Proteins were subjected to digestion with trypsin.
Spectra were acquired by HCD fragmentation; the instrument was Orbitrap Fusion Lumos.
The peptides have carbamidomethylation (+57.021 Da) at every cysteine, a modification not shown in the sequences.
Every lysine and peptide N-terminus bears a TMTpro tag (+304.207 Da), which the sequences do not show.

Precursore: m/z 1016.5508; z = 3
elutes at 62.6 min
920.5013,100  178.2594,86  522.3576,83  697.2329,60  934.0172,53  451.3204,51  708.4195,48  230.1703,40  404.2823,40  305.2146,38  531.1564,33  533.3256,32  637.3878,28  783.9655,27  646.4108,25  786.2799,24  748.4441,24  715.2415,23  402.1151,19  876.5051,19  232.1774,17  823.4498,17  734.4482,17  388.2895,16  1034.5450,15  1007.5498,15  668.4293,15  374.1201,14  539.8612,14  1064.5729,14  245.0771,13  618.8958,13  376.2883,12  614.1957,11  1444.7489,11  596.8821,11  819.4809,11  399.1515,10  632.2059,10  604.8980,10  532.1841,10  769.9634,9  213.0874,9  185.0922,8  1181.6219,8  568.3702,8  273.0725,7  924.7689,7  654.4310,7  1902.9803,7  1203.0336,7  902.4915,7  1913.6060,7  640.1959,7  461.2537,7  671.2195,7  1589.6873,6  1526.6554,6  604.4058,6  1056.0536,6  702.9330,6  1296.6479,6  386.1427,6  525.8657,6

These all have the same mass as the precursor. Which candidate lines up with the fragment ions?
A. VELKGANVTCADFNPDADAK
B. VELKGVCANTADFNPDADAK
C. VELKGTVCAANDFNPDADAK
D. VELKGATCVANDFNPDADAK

Answer: C, VELKGTVCAANDFNPDADAK.

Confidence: 99%
Annotated peaks: y6 (920.50) | y2 (522.36) | b12 2+ (934.02) | y1 (451.32) | y4 (708.42) | b1 (404.28) | whole tag (305.21) | b2 (533.33) | y3 (637.39) | b9 2+ (783.97) | b3 (646.41) | b8 2+ (748.44) | b11 2+ (876.51) | y5 (823.45) | y7 (1034.55) | b13 2+ (1007.55) | b7 2+ (668.43) | b4 2+ (539.86) | b14 2+ (1064.57) | b6 2+ (618.90) | a1 (376.29) | b10 2+ (819.48) | int(PDAD) (399.15) | int(PD) (213.09) | int(PD-CO) (185.09) | y8 (1181.62) | b5 2+ (568.37) | y6-H2O (902.49) | b14-NH3 2+ (1056.05) | y9 (1296.65)